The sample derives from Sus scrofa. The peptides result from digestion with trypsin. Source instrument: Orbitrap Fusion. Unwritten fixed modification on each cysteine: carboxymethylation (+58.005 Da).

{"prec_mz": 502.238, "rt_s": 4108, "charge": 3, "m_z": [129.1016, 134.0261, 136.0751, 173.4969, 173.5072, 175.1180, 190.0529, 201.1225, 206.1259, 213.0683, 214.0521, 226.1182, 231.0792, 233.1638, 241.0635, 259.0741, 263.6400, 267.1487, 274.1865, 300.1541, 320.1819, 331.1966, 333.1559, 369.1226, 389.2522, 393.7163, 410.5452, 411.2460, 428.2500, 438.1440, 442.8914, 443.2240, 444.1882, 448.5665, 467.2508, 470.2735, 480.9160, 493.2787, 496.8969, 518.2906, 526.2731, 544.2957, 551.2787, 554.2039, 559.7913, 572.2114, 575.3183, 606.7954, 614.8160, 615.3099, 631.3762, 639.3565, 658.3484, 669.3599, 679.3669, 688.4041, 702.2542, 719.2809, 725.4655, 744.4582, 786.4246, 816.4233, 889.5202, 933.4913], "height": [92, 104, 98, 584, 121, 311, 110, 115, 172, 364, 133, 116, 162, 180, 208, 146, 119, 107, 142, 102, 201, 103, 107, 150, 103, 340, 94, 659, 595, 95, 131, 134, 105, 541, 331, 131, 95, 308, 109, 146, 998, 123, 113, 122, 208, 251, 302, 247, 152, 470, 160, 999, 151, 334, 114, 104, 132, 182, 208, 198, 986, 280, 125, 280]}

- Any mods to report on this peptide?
  Negative.

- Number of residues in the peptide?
  Residue count: 12.

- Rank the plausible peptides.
  CPQNAFFLDHVR - 99%

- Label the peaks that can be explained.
  - y1, 175.1180
- y2, 274.1865
- y3, 411.2460
- y3 2+, 206.1259
- y4, 526.2731
- y4 2+, 263.6400
- y5, 639.3565
- y5 2+, 320.1819
- y6, 786.4246
- y6 2+, 393.7163
- y7, 933.4913
- y7 2+, 467.2508
- y9 2+, 559.7913
- y11 3+, 448.5665
- b2, 259.0741
- b5, 572.2114
- b6, 719.2809
- y9-NH3 2+, 551.2787
- y10-H2O 2+, 614.8160
- y10-NH3 2+, 615.3099
- b2-H2O, 241.0635
- b3-H2O, 369.1226
- b5-H2O, 554.2039
- b6-NH3, 702.2542
- a1, 134.0261
- a2, 231.0792
- int(PQ), 226.1182
- int(NAF), 333.1559